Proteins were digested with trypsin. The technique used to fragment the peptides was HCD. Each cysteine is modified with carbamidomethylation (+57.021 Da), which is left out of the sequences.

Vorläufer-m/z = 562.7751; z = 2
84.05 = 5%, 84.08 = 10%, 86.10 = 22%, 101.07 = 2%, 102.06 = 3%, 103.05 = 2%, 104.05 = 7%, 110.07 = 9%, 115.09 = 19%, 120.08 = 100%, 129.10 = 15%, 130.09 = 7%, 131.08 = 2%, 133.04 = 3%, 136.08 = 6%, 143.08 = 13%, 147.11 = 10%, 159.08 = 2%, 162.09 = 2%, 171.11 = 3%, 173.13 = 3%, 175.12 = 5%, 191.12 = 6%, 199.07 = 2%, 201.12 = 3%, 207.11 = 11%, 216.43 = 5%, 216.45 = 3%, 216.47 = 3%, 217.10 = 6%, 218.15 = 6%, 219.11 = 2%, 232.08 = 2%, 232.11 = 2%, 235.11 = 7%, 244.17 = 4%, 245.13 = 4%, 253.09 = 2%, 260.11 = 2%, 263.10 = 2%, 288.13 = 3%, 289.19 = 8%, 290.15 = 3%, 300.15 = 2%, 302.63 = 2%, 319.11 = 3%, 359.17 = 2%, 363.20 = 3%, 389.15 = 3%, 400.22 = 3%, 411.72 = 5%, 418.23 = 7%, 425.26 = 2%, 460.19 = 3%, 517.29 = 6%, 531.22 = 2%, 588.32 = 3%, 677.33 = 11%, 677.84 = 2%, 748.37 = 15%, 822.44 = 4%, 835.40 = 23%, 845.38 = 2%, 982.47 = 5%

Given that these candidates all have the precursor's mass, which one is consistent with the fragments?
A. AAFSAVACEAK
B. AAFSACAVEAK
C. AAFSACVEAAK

Best fit: C
Matched b and y ions per candidate: 8 for A, 9 for B and 11 for C.

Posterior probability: 99%
Interpreted peaks: imm. E-H2O = 84.05, imm. K-NH3 = 84.08, imm. E = 102.06, a2 = 115.09, imm. F = 120.08, y1-H2O = 129.10, y1-NH3 = 130.09, internal-SA-CO = 131.08, imm. C(cam) = 133.04, b2 = 143.08, y1 = 147.11, internal-SA = 159.08, internal-AF-CO = 191.12, y2-NH3 = 201.12, internal-FS-CO = 207.11, internal-FS-H2O = 217.10, y2 = 218.15, internal-AF = 219.11, internal-AC = 232.08, internal-CV-CO = 232.11, internal-FS = 235.11, internal-CV = 260.11, y3 = 289.19, b3 = 290.15, internal-VEA = 300.15, internal-SAC = 319.11, b4-H2O = 359.17, internal-CVE = 389.15, y4-H2O = 400.22, y4 = 418.23, internal-ACVE = 460.19, y5 = 517.29, y6 = 677.33, y7 = 748.37, y8 = 835.40, y9 = 982.47